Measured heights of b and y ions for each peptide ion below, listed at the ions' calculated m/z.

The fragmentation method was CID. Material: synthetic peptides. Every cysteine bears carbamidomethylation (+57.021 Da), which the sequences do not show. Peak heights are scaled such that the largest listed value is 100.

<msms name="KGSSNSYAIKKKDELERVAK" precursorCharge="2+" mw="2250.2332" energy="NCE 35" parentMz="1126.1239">
<mz>360.188 473.319 474.231 561.263 602.362 672.404 704.383 715.446 724.326 764.464 795.363 825.446 844.489 889.512 889.968 908.447 946.534 959.516 968.018 990.050 1017.553 1033.566 1036.542 1053.071 1062.076 1087.611 1164.637 1215.706 1292.732 1343.801 1407.759 1456.885 1527.922 1536.802 1649.886 1690.985 1778.017 1778.928 1892.060 1935.029 1979.092</mz>
<intensity>1.5 3.0 0.9 0.6 1.2 0.4 0.4 6.0 2.1 0.2 2.4 0.6 70.8 3.1 3.1 8.7 10.8 11.5 5.3 2.3 3.5 6.1 9.2 54.6 100.0 18.0 7.1 15.9 4.7 20.5 42.2 4.6 4.3 2.1 1.9 2.1 1.7 5.1 0.5 0.2 0.7</intensity>
<annotation>"b4" "y4" "b5" "b6" "y5" "y11^2+" "b13^2+" "y6" "b7" "y13^2+" "b8" "b15^2+" "y7" "y15^2+" "b16^2+" "b9" "y16^2+" "y8" "b17^2+" "y17^2+" "b18^2+" "y18^2+" "b10" "b19^2+" "y19^2+" "y9" "b11" "y10" "b12" "y11" "b13" "y12" "y13" "b14" "b15" "y14" "y15" "b16" "y16" "b17" "y17"</annotation>
</msms>

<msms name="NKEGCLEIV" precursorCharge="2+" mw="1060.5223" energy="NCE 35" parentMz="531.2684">
<mz>215.108 231.170 243.145 295.124 351.666 360.213 372.188 416.187 429.209 472.729 473.297 474.247 589.240 633.328 690.349 702.324 819.392 831.367 944.451 947.487</mz>
<intensity>2.5 26.0 32.0 0.3 3.2 8.4 8.0 29.7 4.3 84.8 100.0 10.7 24.5 4.3 17.3 51.7 35.0 92.0 33.9 1.4</intensity>
<annotation>"b4^2+" "y2" "b2" "b5^2+" "b6^2+" "y3" "b3" "b7^2+" "b4" "b8^2+" "y4" "y8^2+" "b5" "y5" "y6" "b6" "y7" "b7" "b8" "y8"</annotation>
</msms>

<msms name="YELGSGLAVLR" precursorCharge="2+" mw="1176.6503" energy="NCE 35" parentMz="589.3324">
<mz>175.119 286.200 288.203 293.113 358.227 387.271 406.197 443.279 458.309 463.219 507.801 550.251 571.393 607.272 628.414 715.446 720.356 772.468 791.393 885.552 890.462 1003.546 1014.594</mz>
<intensity>1.7 0.2 9.6 53.8 0.2 9.4 15.0 13.8 17.3 5.8 1.4 8.9 24.6 1.9 22.9 15.2 7.1 57.5 6.6 100.0 8.2 4.2 2.3</intensity>
<annotation>"y1" "y5^2+" "y2" "b2" "y7^2+" "y3" "b3" "y9^2+" "y4" "b4" "y10^2+" "b5" "y5" "b6" "y6" "y7" "b7" "y8" "b8" "y9" "b9" "b10" "y10"</annotation>
</msms>

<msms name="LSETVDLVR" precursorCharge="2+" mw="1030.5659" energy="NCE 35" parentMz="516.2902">
<mz>175.119 201.123 251.653 274.187 301.187 330.166 351.711 387.271 416.232 431.214 459.748 502.298 530.282 601.367 645.309 702.414 758.393 831.457 857.461 918.489</mz>
<intensity>11.1 25.9 0.2 21.0 2.1 8.1 0.4 14.9 16.6 21.8 6.4 100.0 17.4 54.9 8.0 75.0 5.6 96.2 8.1 29.7</intensity>
<annotation>"y1" "b2" "y4^2+" "y2" "y5^2+" "b3" "y6^2+" "y3" "y7^2+" "b4" "y8^2+" "y4" "b5" "y5" "b6" "y6" "b7" "y7" "b8" "y8"</annotation>
</msms>

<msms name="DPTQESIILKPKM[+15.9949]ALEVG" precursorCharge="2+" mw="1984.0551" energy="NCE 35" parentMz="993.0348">
<mz>304.150 314.135 417.234 442.193 488.271 551.320 563.311 571.236 635.307 658.268 664.405 749.403 763.402 771.352 772.442 836.471 841.463 860.455 884.436 886.995 905.985 935.521 955.519 988.550 997.520 1101.634 1125.615 1214.718 1222.668 1327.802 1350.763 1414.834 1497.798 1543.876 1568.835 1671.935 1681.919 1772.983 1810.962</mz>
<intensity>0.3 1.0 0.3 5.4 1.0 1.2 0.5 12.3 1.9 8.4 0.6 2.6 5.2 21.5 6.0 6.0 8.7 45.5 46.2 13.5 21.5 100.0 41.8 0.1 27.2 22.1 6.8 22.1 2.3 3.8 4.9 7.3 1.9 3.8 1.2 0.5 0.7 0.1 0.1</intensity>
<annotation>"y3" "b3" "y4" "b4" "y5" "y10^2+" "b10^2+" "b5" "y6" "b6" "y12^2+" "b13^2+" "y7" "b7" "y14^2+" "y15^2+" "b15^2+" "y8" "b8" "y16^2+" "b16^2+" "y17^2+" "b17^2+" "y9" "b9" "y10" "b10" "y11" "b11" "y12" "b12" "y13" "b13" "y14" "b14" "y15" "b15" "y16" "b16"</annotation>
</msms>

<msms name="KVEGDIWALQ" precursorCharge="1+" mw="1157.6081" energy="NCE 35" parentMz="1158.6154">
<mz>331.198 357.213 414.235 517.277 529.262 630.361 642.346 745.388 802.409 828.425 899.462 931.452 1012.546 1030.520</mz>
<intensity>0.1 0.5 0.7 1.0 6.4 1.3 11.6 0.1 1.3 18.3 35.9 1.2 100.0 3.0</intensity>
<annotation>"y3" "b3" "b4" "y4" "b5" "y5" "b6" "y6" "y7" "b7" "b8" "y8" "b9" "y9"</annotation>
</msms>

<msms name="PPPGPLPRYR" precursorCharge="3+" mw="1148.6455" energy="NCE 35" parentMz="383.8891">
<mz>175.119 195.113 292.166 296.172 338.182 349.187 401.240 406.742 429.751 446.240 478.277 488.274 494.283 526.804 559.324 591.336 656.377 704.420 801.473 858.494</mz>
<intensity>0.6 6.4 0.1 0.4 0.5 1.2 2.2 0.4 4.8 0.3 100.0 0.4 0.1 51.3 0.3 0.7 0.1 0.1 0.1 0.1</intensity>
<annotation>"y1" "b2" "b3" "y4^2+" "y2" "b4" "y6^2+" "b8^2+" "y7^2+" "b5" "y8^2+" "b9^2+" "y3" "y9^2+" "b6" "y4" "b7" "y5" "y6" "y7"</annotation>
</msms>

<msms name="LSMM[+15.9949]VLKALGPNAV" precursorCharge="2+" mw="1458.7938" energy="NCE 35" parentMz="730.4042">
<mz>303.166 332.164 385.232 400.219 410.227 445.746 457.241 479.199 491.308 502.288 564.826 570.325 578.268 579.325 630.346 636.346 641.362 671.865 691.352 769.457 819.447 882.541 890.484 981.609 1003.568 1060.589 1128.645 1157.642 1259.685 1271.685 1342.722</mz>
<intensity>0.5 0.6 0.2 12.5 0.1 0.3 45.7 1.9 1.0 0.7 1.4 10.6 7.1 1.7 6.3 6.3 8.7 53.2 9.4 13.5 6.1 12.1 14.1 5.1 100.0 23.6 2.6 0.4 0.3 0.4 0.1</intensity>
<annotation>"y3" "b3" "y8^2+" "y4" "b7^2+" "b8^2+" "y5" "b4" "y10^2+" "b9^2+" "y11^2+" "y6" "b5" "b11^2+" "y12^2+" "b12^2+" "y7" "b13^2+" "b6" "y8" "b7" "y9" "b8" "y10" "b9" "b10" "y11" "b11" "y12" "b12" "b13"</annotation>
</msms>

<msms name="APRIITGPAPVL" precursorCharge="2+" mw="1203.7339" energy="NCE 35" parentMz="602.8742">
<mz>169.097 231.170 325.198 326.711 328.223 355.221 399.260 403.748 438.282 439.266 487.793 496.313 518.829 537.327 551.366 553.334 567.356 652.414 654.382 709.436 767.466 806.488 877.525 880.550 974.578 1036.651 1073.647 1133.704</mz>
<intensity>0.9 0.9 1.9 0.3 42.1 0.1 0.9 1.0 1.5 4.1 29.5 4.2 0.3 100.0 14.6 12.4 0.9 15.3 11.1 5.1 1.1 2.9 87.0 2.6 0.1 0.3 1.4 0.1</intensity>
<annotation>"b2" "y2" "b3" "b6^2+" "y3" "b7^2+" "y4" "b8^2+" "b4" "b9^2+" "b10^2+" "y5" "y10^2+" "b11^2+" "b5" "y6" "y11^2+" "b6" "y7" "b7" "y8" "b8" "b9" "y9" "b10" "y10" "b11" "y11"</annotation>
</msms>

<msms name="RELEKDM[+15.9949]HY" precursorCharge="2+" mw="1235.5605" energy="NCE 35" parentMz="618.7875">
<mz>286.151 319.140 386.203 466.175 528.251 528.278 540.737 581.202 656.373 709.297 771.400 838.340 918.435 951.424 1055.494 1080.467</mz>
<intensity>3.2 9.2 0.6 28.5 100.0 100.0 3.7 12.5 11.0 5.3 42.9 1.2 11.8 0.6 0.6 0.5</intensity>
<annotation>"b2" "y2" "b6^2+" "y3" "b8^2+" "b4" "y8^2+" "y4" "b5" "y5" "b6" "y6" "b7" "y7" "b8" "y8"</annotation>
</msms>

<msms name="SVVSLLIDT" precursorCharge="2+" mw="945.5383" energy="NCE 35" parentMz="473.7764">
<mz>187.108 235.092 286.176 348.177 373.208 461.261 486.292 574.345 599.376 661.377 712.460 760.445 827.487</mz>
<intensity>100.0 5.6 12.0 4.8 3.1 10.6 4.0 1.9 13.9 10.1 6.8 70.3 2.9</intensity>
<annotation>"b2" "y2" "b3" "y3" "b4" "y4" "b5" "y5" "b6" "y6" "b7" "y7" "b8"</annotation>
</msms>

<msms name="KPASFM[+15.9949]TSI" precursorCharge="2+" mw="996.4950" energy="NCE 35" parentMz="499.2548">
<mz>192.616 219.134 226.155 266.150 297.192 320.182 339.668 384.224 390.191 433.707 467.217 531.293 614.285 678.328 701.317 772.355 779.376 866.408 869.407</mz>
<intensity>0.1 43.2 11.1 0.3 13.8 22.6 5.2 29.3 8.8 71.5 62.9 20.6 18.2 61.5 8.6 9.1 79.7 100.0 5.4</intensity>
<annotation>"b4^2+" "y2" "b2" "b5^2+" "b3" "y3" "b6^2+" "b4" "b7^2+" "b8^2+" "y4" "b5" "y5" "b6" "y6" "y7" "b7" "b8" "y8"</annotation>
</msms>